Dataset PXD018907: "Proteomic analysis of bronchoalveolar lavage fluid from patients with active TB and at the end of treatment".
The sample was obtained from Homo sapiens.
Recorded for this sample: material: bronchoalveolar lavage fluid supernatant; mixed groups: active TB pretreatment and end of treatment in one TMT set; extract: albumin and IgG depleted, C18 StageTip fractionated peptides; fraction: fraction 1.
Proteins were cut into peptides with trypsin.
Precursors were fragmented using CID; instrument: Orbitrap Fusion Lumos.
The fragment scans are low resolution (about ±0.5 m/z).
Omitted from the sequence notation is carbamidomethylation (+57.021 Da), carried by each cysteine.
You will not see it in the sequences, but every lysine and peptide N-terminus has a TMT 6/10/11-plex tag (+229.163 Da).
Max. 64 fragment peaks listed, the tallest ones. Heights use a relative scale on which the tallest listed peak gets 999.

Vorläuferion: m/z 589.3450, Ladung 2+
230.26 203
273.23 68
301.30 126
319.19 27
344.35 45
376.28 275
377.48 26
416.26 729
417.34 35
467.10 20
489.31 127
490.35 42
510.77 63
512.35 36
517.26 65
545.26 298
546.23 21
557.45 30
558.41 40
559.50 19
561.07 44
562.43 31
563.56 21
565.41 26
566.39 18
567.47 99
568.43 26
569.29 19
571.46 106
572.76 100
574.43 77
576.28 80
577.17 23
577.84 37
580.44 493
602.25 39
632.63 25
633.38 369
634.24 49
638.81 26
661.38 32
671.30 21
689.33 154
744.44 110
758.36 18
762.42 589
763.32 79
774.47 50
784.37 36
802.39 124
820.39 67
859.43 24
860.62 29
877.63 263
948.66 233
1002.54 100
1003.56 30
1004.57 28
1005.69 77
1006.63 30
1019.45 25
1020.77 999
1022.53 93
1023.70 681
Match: ADEGSLK, secure
Mods: only the fixed ones; Precursor error: -0.1 ppm; Intensity explained: 54%; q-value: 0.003; Source protein: Transcobalamin-1 (TCN1, P20061); Residues: 209-215; Organism: Homo sapiens; Residues the ladder does not order: none
Assignments: 273.23 -> a1, 301.30 -> b1, 376.28 -> y1, 416.26 -> b2, 417.34 -> b2 iso1, 489.31 -> y2, 490.35 -> y2 iso1, 517.26 -> a3, 545.26 -> b3, 546.23 -> b3 iso1, 558.41 -> y3-H2O, 559.50 -> y3-H2O iso1, 576.28 -> y3, 577.17 -> y3 iso1, 580.44 -> parent-H2O++, 602.25 -> b4, 633.38 -> y4, 634.24 -> y4 iso1, 671.30 -> b5-H2O, 689.33 -> b5, 744.44 -> y5-H2O, 762.42 -> y5, 763.32 -> y5 iso1, 784.37 -> b6-H2O, 802.39 -> b6, 859.43 -> y6-H2O, 877.63 -> y6